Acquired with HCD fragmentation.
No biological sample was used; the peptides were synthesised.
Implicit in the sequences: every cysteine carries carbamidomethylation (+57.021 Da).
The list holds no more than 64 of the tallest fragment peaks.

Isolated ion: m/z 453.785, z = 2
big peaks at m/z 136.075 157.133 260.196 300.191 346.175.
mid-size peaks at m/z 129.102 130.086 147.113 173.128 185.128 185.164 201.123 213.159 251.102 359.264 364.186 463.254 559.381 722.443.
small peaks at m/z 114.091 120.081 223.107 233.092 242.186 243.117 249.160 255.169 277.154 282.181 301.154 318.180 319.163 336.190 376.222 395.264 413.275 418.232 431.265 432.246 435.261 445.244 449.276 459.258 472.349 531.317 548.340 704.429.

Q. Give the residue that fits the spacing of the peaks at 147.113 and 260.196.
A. A difference of 113.083 is observed; it matches leucine or isoleucine (L/I), residue mass 113.084.

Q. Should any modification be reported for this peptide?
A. Modifications to report: none.

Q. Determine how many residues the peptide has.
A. A total of 8 residues.

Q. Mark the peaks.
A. 147.11 -> y1, 260.20 -> y2, 359.26 -> y3, 472.35 -> y4, 559.38 -> y5, 722.44 -> y6, 185.13 -> b2, 129.10 -> y1-H2O, 130.09 -> y1-NH3, 242.19 -> y2-H2O, 704.43 -> y6-H2O, 157.13 -> a2, 173.13 -> internal SI-CO, 185.16 -> internal IV-CO, 201.12 -> internal SI, 213.16 -> internal IV, 223.11 -> internal YS-CO, 233.09 -> internal YS-H2O, 249.16 -> internal IY-CO, 251.10 -> internal YS, 277.15 -> internal IY, 282.18 -> internal SIV-H2O, 300.19 -> internal SIV, 346.18 -> internal IYS-H2O, 364.19 -> internal IYS, 413.28 -> internal SIVL, 463.25 -> internal YSIV, 136.08 -> imm. Y

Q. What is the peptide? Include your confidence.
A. AIYSIVLK 0.99

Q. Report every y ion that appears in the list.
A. y1, y2, y3, y4, y5 and y6.

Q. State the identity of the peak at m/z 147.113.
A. Ion y1 is the peak at m/z 147.113: the last residue (K), charge 1+.

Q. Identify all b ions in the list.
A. b2.